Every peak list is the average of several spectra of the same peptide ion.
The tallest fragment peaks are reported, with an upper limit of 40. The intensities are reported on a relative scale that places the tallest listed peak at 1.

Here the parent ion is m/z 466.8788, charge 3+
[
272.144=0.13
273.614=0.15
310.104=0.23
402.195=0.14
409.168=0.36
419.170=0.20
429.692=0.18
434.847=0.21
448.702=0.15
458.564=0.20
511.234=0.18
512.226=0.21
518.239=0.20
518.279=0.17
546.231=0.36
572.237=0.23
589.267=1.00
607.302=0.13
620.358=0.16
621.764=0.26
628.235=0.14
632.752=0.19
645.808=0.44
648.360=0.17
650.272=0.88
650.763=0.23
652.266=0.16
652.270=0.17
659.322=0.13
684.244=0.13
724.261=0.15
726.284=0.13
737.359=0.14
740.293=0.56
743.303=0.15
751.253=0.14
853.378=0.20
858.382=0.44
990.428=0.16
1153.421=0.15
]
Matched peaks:
- 650.272: y11^2
- 740.293: y6
- 546.231: b5
- 409.168: b4
- 621.764: y10^2
- 650.763: y11^2 isotope
- 853.378: y7
- 518.239: b9^2
- 511.234: y4
- 990.428: y8
- 273.614: b5^2
- 659.322: b6
Best candidate: VGHDHINDFC[+57.0215]GK, 99%
PTMs: carbamidomethylation on C10
Explained intensity: 38%
Order taken from the database: H3-D4, N7-D8, C10-K12

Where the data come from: The sample originates from Zea mays. MS2 fragmentation method: CID.